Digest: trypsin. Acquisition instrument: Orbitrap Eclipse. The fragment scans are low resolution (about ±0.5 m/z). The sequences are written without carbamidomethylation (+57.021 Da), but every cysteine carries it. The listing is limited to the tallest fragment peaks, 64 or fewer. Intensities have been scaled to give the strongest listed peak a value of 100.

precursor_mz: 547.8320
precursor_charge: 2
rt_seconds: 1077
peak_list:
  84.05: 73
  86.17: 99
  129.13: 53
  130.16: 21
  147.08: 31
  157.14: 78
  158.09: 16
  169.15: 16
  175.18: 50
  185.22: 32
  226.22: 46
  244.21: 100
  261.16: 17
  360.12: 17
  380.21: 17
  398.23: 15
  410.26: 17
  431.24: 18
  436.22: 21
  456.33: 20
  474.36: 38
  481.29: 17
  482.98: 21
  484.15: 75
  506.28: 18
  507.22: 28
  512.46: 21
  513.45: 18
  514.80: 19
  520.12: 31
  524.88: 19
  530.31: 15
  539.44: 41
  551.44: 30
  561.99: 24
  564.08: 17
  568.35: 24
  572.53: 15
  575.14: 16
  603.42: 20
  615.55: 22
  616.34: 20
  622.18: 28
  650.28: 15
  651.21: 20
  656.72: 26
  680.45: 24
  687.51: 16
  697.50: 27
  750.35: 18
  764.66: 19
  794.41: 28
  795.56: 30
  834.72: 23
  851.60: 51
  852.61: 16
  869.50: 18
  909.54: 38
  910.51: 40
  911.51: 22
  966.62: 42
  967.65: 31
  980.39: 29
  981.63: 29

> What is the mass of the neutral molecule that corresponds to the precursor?
1093.649 Da, which is the difference m/z − 1.00728 multiplied by 2.

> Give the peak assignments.
- y1, 147.08
- y2, 244.21
- y7, 697.50
- y9, 869.50
- y10, 966.62
- y10 2+, 484.15
- b2, 226.22
- b4, 398.23
- b9, 851.60
- y1-H2O, 129.13
- y7-NH3, 680.45
- b4-H2O, 380.21
- b9 isotope, 852.61
- y10 isotope, 967.65

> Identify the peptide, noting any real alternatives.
{"KPATPGVTVPK": "almost certain, 99%"}

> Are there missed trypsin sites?
No.

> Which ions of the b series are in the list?
b2, b4 and b9.

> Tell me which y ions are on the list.
y1, y2, y7, y9 and y10.